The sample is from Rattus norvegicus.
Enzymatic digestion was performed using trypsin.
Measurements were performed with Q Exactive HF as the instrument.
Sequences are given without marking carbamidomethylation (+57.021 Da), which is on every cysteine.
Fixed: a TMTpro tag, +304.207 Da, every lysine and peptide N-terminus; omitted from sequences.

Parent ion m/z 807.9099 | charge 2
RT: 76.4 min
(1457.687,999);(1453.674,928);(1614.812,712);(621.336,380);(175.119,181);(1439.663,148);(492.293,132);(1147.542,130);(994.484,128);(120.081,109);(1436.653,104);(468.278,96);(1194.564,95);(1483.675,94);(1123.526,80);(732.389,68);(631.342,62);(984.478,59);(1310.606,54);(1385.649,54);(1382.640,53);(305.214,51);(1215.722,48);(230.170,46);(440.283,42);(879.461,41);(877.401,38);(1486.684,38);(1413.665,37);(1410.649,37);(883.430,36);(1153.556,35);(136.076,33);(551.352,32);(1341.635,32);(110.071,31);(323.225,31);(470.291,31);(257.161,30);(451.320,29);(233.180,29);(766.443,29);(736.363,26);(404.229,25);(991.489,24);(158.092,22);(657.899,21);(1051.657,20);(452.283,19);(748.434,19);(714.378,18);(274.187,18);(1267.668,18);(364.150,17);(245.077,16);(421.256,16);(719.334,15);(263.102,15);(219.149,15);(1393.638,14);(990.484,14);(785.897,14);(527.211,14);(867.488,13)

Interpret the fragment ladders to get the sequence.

Neutral mass 1613.805 Da (precursor m/z 807.9099, 2+).

Here is the y series, read from the C-terminus and starting from water plus a proton (19.018):
y1 175.119: +156.101 = R
y2 274.187: +99.068 = V
y3 421.256: +147.069 = F
y4 492.293: +71.037 = A
y5 621.336: +129.043 = E
y6 736.363: +115.027 = D
y7 883.430: +147.067 = F
y8 984.478: +101.048 = T
y9 1147.542: +163.064 = Y
Remainder from the last y ion to MH+: 467.27 = Y with the terminal +304.21

The b-ion series, read from the N-terminus, with a start of 1.007 (one proton):
b1 468.278: +467.271 = Y with the terminal +304.21
b2 631.342: +163.064 = Y
b3 732.389: +101.047 = T
b4 879.461: +147.072 = F
b5 994.484: +115.023 = D
b6 1123.526: +129.042 = E
b7 1194.564: +71.038 = A
b8 1341.635: +147.071 = F
From the final b ion to the full peptide (MH+, water subtracted): 255.17 = tentatively R + V, order unknown

Match: YYTFDEAFVR, calculated mass 1613.805 Da.

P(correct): 99%
Fragment assignments:
ion	m/z
imm(F)	120.081
imm(Y)	136.076
y1-17	158.092
y1	175.119
y2-17	257.161
y2	274.187
intact tag	305.214
internal TFD	364.150
y3-17	404.229
y3	421.256
a1	440.283
b1	468.278
y4	492.293
internal YTFD	527.211
y5	621.336
b2	631.342
b3-18	714.378
y6-17	719.334
b3	732.389
y6	736.363
b4	879.461
y7	883.430
y8	984.478
b5	994.484
b6	1123.526
y9	1147.542
b7	1194.564
b8	1341.635
prec	1614.812